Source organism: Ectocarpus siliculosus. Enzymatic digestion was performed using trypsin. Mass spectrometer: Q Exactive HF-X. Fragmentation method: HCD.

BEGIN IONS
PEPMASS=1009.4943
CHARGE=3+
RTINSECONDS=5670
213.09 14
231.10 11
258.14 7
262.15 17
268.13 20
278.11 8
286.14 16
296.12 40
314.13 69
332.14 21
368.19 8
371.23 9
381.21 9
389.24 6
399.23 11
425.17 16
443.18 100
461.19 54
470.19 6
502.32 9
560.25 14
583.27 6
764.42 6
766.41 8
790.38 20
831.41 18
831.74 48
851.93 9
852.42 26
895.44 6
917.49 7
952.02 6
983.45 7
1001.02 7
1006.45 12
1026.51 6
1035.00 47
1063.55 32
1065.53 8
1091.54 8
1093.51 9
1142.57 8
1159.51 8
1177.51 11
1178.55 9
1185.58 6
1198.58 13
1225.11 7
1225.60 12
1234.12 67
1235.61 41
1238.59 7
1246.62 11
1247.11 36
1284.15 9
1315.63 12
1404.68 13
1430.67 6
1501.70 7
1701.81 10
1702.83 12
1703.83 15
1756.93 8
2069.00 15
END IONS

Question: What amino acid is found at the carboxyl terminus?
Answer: Lysine (K).

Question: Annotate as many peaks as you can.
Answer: 213.09 b2-18 | 231.10 b2 | 258.14 y2-18 | 268.13 int. PST-18 | 286.14 int. PST | 314.13 b3-18 | 332.14 b3 | 368.19 int. PGNV | 371.23 y3-18 | 389.24 y3 | 399.23 int. PSTL | 443.18 b4-18 | 461.19 b4 | 502.32 y4 | 560.25 b5 | 764.42 y6 | 1035.00 y19^2 | 1063.55 y9 | 1091.54 y20^2 | 1185.58 y22^2 | 1225.11 y23-18^2 | 1225.60 y23-17^2 | 1234.12 y23^2 | 1315.63 y11 | 1430.67 y12 | 1501.70 y13 | 1701.81 y15 | 1702.83 y15 isotope | 1703.83 y15 2nd isotope | 2069.00 y19

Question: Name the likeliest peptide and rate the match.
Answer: (+42.01)-STTEVPSTLPGNVSLADHDPAMFDLIEK, 0.99